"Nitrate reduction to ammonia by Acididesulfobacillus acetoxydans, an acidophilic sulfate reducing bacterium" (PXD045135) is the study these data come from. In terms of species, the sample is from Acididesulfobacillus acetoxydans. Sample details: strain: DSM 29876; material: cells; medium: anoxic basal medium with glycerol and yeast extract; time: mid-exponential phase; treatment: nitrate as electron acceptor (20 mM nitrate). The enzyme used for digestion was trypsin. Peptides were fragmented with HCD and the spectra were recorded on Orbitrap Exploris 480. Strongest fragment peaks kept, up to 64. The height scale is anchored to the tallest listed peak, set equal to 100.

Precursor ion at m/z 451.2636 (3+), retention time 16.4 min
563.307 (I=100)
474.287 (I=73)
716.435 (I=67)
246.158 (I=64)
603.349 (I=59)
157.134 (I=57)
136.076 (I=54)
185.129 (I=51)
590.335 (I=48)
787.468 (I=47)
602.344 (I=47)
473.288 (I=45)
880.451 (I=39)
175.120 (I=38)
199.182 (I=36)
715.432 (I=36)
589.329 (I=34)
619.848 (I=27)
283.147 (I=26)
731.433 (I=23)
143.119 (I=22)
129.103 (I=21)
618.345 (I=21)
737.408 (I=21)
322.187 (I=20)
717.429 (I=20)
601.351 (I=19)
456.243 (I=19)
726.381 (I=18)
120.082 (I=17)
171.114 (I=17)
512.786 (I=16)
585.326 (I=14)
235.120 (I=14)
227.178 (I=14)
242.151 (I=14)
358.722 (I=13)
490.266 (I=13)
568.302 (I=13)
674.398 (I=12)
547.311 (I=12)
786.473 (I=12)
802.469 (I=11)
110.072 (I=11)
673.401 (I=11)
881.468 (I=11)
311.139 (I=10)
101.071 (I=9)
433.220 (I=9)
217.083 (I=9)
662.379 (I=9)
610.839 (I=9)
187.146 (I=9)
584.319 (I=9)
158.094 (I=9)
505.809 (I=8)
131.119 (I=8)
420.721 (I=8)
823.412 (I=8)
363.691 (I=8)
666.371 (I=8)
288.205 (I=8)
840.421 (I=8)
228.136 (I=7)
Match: ILTLAPERPDAR [almost certain]
Molecular formula: C59H102N18O18; Calculated mass: 1350.7619 Da; Precursor mass error: +5.2 ppm; Intensity explained: 25%; Organism: Acididesulfobacillus acetoxydans; Stretches of unproven order: P6-D10
Peak annotations: y1-NH3 = 158.094, y1 = 175.120, a2 = 199.182, b2 = 227.178, y2 = 246.158, y7++ = 420.721, y8++ = 456.243, y9++ = 512.786, y10++ = 563.307, b11++ = 589.329, y11-H2O++ = 610.839, y11++ = 619.848, y7-NH3 = 823.412, y7 = 840.421
Further peaks fit a co-eluting peptide: VALALTEGK/2 at m/z 451.27, with b2 = 171.114, y5 = 547.311, y6 = 618.345, y7 = 731.433, y8 = 802.469